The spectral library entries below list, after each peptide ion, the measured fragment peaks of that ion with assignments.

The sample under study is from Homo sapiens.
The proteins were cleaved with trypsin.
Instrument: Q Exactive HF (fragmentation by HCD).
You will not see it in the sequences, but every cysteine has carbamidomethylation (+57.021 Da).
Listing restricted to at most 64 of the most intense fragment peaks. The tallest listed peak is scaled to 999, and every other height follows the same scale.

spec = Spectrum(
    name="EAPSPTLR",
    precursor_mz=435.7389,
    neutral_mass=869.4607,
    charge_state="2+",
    ms2={120.0808: 125, 127.0866: 106, 129.1023: 185, 130.0866: 38, 133.0612: 35, 136.0759: 209, 143.1170: 26, 147.1131: 54, 155.0683: 44, 155.0818: 999, 157.0973: 250, 158.0923: (35, "y(1)-NH3"), 169.1337: 32, 171.1133: 30, 173.0923: (152, "a(2)"), 175.1196: (219, "y(1)"), 182.0810: 110, 185.0924: 220, 197.1297: 40, 226.1555: 101, 230.1135: 27, 233.1293: 29, 243.6547: (34, "y(4)^2+"), 254.1497: 352, 261.1240: 43, 272.1606: 101, 281.1496: 103, 362.0656: 107, 389.2473: (42, "y(3)"), 417.2179: 29, 469.2809: (40, "y(4)-NH3"), 486.3048: (527, "y(4)"), 573.3365: (267, "y(5)"), 583.3260: 30, 670.3890: (263, "y(6)")}
)
Conf.: very strong, 98%

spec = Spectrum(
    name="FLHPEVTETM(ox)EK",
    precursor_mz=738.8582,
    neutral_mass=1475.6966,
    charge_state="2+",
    ms2={120.0809: (106, "imm. F"), 127.0388: 38, 129.1026: (167, "y(1)-H2O"), 130.0862: (32, "y(1)-NH3"), 136.0757: 52, 138.0659: 47, 145.0498: 52, 147.1011: 39, 147.1130: (45, "y(1)"), 175.1196: 36, 185.1654: 42, 207.1486: 33, 207.1682: 38, 215.1382: 30, 227.1017: (38, "int PE"), 233.1647: (89, "a(2)"), 235.1187: (97, "int HP"), 251.1488: (45, "int LH"), 258.1458: (54, "y(2)-H2O"), 261.1603: (27, "b(2)"), 326.1720: (38, "int PEV"), 354.2291: 87, 380.2075: (294, "b(3)-H2O"), 398.2184: (999, "b(3)"), 417.1978: 39, 423.1882: (36, "y(3)"), 460.2399: (41, "y(4)-CH4SO"), 524.2359: (121, "y(4)"), 576.7808: 29, 599.7760: (29, "y(10)-H2O^2+"), 690.3271: (35, "y(6)-CH4SO"), 754.3313: (40, "y(6)"), 853.3970: (49, "y(7)"), 997.4852: 39, 1015.2695: 38, 1015.4921: (632, "y(9)-CH4SO"), 1061.4777: (45, "y(9)-H2O"), 1079.4933: (542, "y(9)")}
)
Conf.: very strong, 99%

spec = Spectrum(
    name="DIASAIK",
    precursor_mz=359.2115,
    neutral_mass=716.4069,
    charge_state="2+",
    ms2={120.0813: 45, 129.1022: (142, "y(1)-H2O"), 130.0865: (97, "y(1)-NH3"), 131.1178: 30, 136.0761: 32, 141.1023: 95, 147.1128: (176, "y(1)"), 155.1183: 38, 156.1017: 138, 157.1336: 93, 164.3978: 25, 175.1194: 118, 183.1123: 111, 187.1079: 25, 201.1236: (999, "a(2)"), 207.2407: 27, 207.2587: 41, 212.1029: (209, "int ASA-H2O"), 225.1235: 42, 228.1347: 41, 229.1181: (103, "b(2)"), 230.1136: (86, "int ASA"), 242.1499: 86, 260.1961: (89, "y(2)"), 315.2039: 102, 331.2325: (31, "y(3)"), 418.2659: (47, "y(4)"), 472.2907: 36, 489.3035: (362, "y(5)")}
)
Conf.: very strong, 98%